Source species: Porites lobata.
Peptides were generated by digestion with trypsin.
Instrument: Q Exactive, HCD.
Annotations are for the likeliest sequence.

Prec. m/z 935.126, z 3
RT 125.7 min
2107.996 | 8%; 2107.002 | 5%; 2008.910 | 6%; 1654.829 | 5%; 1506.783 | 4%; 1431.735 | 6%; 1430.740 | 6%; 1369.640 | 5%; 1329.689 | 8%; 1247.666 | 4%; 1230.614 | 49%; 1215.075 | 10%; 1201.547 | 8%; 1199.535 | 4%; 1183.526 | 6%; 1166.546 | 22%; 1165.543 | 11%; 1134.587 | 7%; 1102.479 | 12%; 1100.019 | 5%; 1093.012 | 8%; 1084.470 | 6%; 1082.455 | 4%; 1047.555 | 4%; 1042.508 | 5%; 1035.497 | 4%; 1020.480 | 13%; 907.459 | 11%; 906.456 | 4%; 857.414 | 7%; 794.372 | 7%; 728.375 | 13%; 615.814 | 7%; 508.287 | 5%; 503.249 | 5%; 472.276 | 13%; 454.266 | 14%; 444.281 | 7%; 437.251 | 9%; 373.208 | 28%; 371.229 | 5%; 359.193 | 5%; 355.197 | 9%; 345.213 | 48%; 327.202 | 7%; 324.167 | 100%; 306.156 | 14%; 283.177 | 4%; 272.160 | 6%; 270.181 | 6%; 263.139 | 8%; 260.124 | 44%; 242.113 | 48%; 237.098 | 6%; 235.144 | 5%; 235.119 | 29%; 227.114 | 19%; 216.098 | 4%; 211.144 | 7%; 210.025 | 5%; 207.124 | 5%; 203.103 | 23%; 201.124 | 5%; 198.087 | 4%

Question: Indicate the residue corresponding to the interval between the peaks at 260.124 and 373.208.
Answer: Observed difference: 113.084. Matching residue: leucine or isoleucine (L/I). Residue mass: 113.084.

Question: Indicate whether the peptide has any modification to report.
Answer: No modification to report.

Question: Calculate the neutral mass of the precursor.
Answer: 2802.356 Da, the result of (m/z minus 1.00728) times 3.

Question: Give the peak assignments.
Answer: 201.124 internal-TV | 203.103 b2 | 207.124 internal-PH-CO | 211.144 internal-PI | 227.114 y2 | 235.119 internal-PH | 242.113 b3-H2O | 260.124 b3 | 270.181 internal-GIV | 272.160 internal-TGI | 306.156 y3-H2O | 324.167 y3 | 345.213 a4 | 355.197 b4-H2O | 371.229 internal-TGIV | 373.208 b4 | 437.251 y4 | 444.281 a5 | 454.266 b5-H2O | 472.276 b5 | 503.249 internal-PIYE | 508.287 y5 | 615.814 y11 2+ | 728.375 y7 | 857.414 y8 | 1020.480 y9 | 1035.497 y20 2+ | 1093.012 y21 2+ | 1166.546 y22 2+ | 1230.614 y11 | 1329.689 y12 | 1430.740 y13 | 1431.735 y13 M+1 | 1654.829 y15

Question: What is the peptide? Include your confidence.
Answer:
#1 TTGIVFDSGDGVSHTVPIYEGYALPHA (confident)